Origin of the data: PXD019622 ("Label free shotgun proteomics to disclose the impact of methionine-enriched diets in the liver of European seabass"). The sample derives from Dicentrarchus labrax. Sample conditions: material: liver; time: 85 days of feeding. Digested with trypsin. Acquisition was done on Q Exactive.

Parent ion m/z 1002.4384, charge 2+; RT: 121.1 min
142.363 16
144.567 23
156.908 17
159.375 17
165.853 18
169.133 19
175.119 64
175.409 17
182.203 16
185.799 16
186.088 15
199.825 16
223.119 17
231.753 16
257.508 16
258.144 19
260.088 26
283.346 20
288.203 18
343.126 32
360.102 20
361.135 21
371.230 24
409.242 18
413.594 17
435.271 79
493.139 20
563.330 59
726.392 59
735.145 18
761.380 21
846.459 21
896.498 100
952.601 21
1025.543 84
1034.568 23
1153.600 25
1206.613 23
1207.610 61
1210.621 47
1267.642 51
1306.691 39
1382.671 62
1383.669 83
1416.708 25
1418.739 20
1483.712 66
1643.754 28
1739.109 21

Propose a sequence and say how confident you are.
DSGTC[Carbamidomethyl]TDGGQEGLYQFLR
Certainty: 0.99

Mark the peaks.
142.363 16 unassigned
144.567 23 unassigned
156.908 17 unassigned
159.375 17 unassigned
165.853 18 unassigned
169.133 19 unassigned
175.119 64 y1
175.409 17 unassigned
182.203 16 unassigned
185.799 16 unassigned
186.088 15 int(GQ)
199.825 16 unassigned
223.119 17 unassigned
231.753 16 unassigned
257.508 16 unassigned
258.144 19 unassigned
260.088 26 b3
283.346 20 unassigned
288.203 18 y2
343.126 32 b4-H2O
360.102 20 unassigned
361.135 21 b4
371.230 24 unassigned
409.242 18 unassigned
413.594 17 unassigned
435.271 79 y3
493.139 20 unassigned
563.330 59 y4
726.392 59 y5
735.145 18 unassigned
761.380 21 unassigned
846.459 21 unassigned
896.498 100 y7
952.601 21 unassigned
1025.543 84 y8
1034.568 23 unassigned
1153.600 25 y9
1206.613 23 unassigned
1207.610 61 unassigned
1210.621 47 y10
1267.642 51 y11
1306.691 39 unassigned
1382.671 62 y12
1383.669 83 y12 isotope
1416.708 25 unassigned
1418.739 20 unassigned
1483.712 66 y13
1643.754 28 y14
1739.109 21 unassigned